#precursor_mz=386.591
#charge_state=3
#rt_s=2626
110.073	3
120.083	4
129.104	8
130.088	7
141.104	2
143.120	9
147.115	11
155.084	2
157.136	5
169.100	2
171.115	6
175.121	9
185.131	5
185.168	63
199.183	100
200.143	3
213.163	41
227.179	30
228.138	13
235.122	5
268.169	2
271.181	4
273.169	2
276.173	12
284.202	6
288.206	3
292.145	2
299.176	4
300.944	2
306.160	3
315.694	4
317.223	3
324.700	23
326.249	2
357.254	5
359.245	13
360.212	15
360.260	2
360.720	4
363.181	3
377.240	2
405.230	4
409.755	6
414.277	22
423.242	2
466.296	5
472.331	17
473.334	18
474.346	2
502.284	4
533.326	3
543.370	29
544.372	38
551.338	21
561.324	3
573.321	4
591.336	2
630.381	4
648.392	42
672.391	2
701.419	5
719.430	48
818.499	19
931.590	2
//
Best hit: LILVAPHGPLK (99%)
Mods: none; Formula: C56H96N14O12; Monoisotopic mass: 1156.7332 Da; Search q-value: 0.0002; Precursor neutral mass: 1156.751 Da
Annotated peaks:
147.115  y1
357.254  y3
414.277  y4
551.338  y5
276.173  y5 2+
648.392  y6
324.700  y6 2+
719.430  y7
818.499  y8
409.755  y8 2+
931.590  y9
466.296  y9 2+
227.179  b2
129.104  y1-H2O
130.088  y1-NH3
199.183  a2
141.104  internal AP-CO
143.120  internal VA-CO
155.084  internal GP
169.100  internal AP
171.115  internal VA
185.168  internal LV-CO
213.163  internal LV
235.122  internal PH
268.169  internal VAP
284.202  internal LVA
292.145  internal PHG
306.160  internal APH
326.249  internal ILV
363.181  internal APHG
405.230  internal VAPH
502.284  internal PHGPL
110.073  imm(H)

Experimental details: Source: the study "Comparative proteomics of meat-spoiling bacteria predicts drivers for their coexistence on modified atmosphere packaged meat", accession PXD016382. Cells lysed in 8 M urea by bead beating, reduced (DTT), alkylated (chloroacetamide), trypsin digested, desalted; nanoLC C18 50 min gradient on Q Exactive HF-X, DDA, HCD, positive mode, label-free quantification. Recorded for this sample: material: bacterial cells; medium: meat simulation medium; time: exponential growth phase. The peptides come from proteins digested with trypsin. Mass spectrometer: Q Exactive HF-X. Fragmentation method: HCD.